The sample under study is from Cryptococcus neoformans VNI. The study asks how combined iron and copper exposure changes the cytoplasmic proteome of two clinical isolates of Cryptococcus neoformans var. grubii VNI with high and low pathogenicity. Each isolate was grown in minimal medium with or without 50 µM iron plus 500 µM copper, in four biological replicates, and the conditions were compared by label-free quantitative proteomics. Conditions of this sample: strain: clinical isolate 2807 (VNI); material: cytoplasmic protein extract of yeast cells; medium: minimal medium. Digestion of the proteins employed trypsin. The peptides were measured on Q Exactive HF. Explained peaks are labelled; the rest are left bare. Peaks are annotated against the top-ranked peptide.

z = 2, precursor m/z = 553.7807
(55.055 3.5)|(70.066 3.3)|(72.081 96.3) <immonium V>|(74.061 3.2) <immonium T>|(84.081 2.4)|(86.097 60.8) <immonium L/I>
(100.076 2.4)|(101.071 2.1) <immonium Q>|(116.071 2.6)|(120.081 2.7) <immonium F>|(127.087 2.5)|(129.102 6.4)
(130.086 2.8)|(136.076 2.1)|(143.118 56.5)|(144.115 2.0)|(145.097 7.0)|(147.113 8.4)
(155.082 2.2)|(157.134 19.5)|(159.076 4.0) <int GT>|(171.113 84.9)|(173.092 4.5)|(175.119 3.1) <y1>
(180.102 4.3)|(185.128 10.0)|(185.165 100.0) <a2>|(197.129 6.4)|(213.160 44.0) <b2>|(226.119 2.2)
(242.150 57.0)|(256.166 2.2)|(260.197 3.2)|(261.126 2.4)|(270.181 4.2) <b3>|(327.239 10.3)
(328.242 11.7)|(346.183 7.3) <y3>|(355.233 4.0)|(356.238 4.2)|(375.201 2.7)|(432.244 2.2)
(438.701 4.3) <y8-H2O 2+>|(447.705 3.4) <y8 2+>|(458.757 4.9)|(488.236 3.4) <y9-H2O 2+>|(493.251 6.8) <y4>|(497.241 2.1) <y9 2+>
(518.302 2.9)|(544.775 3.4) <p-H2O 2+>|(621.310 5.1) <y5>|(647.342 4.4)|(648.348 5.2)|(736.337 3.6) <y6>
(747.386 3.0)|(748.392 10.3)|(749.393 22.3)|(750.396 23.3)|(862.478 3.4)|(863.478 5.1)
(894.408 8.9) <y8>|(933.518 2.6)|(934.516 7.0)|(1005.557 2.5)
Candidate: LVGTDQFGNR [99%]
Calculated monoisotopic mass: 1105.5516 Da | Bond coverage: 8 of 9 | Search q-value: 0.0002 | Source protein: NADH dehydrogenase [ubiquinone] 1 alpha subcomplex subunit (CNAG_02140, J9VST1) | Location: 34-43 | Species: Cryptococcus neoformans